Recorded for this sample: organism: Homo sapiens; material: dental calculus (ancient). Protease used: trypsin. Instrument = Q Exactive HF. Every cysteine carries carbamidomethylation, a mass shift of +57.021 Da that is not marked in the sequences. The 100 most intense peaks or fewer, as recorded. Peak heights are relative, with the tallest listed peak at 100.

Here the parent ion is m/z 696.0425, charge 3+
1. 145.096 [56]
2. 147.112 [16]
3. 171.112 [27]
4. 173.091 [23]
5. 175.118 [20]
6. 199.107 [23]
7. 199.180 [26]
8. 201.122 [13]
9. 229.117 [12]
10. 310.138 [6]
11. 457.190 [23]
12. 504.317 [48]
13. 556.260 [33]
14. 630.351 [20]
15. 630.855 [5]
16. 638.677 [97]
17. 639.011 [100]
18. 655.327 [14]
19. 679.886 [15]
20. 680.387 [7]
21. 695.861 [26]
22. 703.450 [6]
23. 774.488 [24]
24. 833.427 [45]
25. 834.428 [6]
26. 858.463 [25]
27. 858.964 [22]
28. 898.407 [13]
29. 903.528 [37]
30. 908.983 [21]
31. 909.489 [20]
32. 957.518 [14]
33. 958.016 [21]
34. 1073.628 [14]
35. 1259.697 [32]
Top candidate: TAPTEEVVGQ(+0.98)GLEAAKPFIK
Reliability: strong
Close rivals: -
Chemical formula: C94H152N22O31
Monoisotopic mass: 2085.0994 Da
Precursor mass error: +3.0 ppm
Explained intensity: 84%
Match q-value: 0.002
Neutral mass: 2085.106 Da
Fragment matches:
ion	m/z
y1	147.11
y4	504.32
y6	703.45
y7	774.49
y8	903.53
y10	1073.63
y12	1259.70
y12(2+)	630.35
y13(2+)	679.89
y16(2+)	858.46
y17(2+)	908.98
y18(2+)	957.52
y18(3+)	638.68
b2	173.09
a2	145.10
GL internal	171.11
PT internal	199.11
EV-CO internal	201.12
EV internal	229.12
PTEE internal	457.19
PTEEV internal	556.26
PTEEVV internal	655.33
y12(2+) M+1	630.86
y18(3+) M+1	639.01
y13(2+) M+1	680.39
y16(2+) M+1	858.96
y17(2+) M+1	909.49
y18(2+) M+1	958.02